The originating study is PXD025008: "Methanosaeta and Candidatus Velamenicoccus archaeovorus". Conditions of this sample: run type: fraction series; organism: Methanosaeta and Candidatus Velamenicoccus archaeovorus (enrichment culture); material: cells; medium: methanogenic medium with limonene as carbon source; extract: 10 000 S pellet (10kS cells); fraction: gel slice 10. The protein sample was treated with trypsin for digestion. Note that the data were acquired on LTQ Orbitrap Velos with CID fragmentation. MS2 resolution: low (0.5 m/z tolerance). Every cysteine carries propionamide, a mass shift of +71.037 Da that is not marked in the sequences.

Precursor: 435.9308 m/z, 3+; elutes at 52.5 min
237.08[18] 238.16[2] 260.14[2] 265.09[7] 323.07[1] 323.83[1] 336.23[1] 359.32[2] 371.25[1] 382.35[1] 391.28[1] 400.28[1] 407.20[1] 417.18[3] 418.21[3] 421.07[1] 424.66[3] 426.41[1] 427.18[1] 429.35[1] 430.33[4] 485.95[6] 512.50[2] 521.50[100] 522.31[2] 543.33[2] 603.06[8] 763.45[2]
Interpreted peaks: y4 430.33 | y9²⁺ 485.95 | y10²⁺ 521.50 | y11²⁺ 603.06 | b2 265.09 | b7 763.45 | a2 237.08
Putative peptide: TYALKDAIAVLK (99%)
Modified residues: none
Formula: C61H104N14O17
Precursor mass error: +0.1 ppm
Matched intensity: 81%
Cleavages seen: 5 of 11
Precursor neutral mass: 1304.771 Da